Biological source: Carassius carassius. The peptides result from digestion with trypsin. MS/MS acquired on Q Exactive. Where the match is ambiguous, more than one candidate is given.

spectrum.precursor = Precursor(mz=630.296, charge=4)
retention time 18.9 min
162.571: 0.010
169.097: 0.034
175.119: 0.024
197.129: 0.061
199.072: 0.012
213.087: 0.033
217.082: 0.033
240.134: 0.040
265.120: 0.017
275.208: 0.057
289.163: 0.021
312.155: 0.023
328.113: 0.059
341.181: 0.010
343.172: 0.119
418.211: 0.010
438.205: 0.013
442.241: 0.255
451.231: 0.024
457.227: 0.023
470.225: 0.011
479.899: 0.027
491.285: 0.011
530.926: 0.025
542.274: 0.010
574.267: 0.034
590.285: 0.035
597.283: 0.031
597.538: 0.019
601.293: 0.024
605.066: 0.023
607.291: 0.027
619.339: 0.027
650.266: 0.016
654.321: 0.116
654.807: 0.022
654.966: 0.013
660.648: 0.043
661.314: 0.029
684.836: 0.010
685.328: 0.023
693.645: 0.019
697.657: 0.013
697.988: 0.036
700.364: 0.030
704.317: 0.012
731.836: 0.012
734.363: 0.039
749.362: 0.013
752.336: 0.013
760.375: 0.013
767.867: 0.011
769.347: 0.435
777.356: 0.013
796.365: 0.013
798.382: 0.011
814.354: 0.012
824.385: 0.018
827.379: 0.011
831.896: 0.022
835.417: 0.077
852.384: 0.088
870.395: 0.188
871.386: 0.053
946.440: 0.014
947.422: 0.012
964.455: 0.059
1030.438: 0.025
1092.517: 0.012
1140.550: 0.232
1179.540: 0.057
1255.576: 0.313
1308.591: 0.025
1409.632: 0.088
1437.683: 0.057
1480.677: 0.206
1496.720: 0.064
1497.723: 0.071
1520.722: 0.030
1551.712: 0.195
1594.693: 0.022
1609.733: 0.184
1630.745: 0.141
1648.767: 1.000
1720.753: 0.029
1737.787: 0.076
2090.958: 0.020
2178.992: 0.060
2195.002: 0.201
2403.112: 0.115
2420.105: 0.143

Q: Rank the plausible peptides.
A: RADVPDDTPAATESQETDQTDKK (99%)

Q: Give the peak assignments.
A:
275.208  y2
491.285  y4
619.339  y5
734.363  y6
835.417  y7
418.211  y7++
964.455  y8
1092.517  y9
1179.540  y10
1308.591  y11
1409.632  y12
1480.677  y13
1551.712  y14
1648.767  y15
343.172  b3
442.241  b4
654.321  b6
769.347  b7
870.395  b8
946.440  y8-H2O
947.422  y8-NH3
731.836  y13-H2O++
1630.745  y15-H2O
852.384  b8-H2O
169.097  int. PA
197.129  int. VP
199.072  int. DT-H2O
213.087  int. PD
217.082  int. DT
240.134  int. PAA
312.155  int. DVP
328.113  int. PDD
341.181  int. TPAA
470.225  int. PAATE

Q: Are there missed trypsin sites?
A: After R1 and K22; 2 in total.

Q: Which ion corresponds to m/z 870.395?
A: Ion: b8. m/z: 870.395. Corresponds to the first 8 residues (RADVPDDT), charge 1+.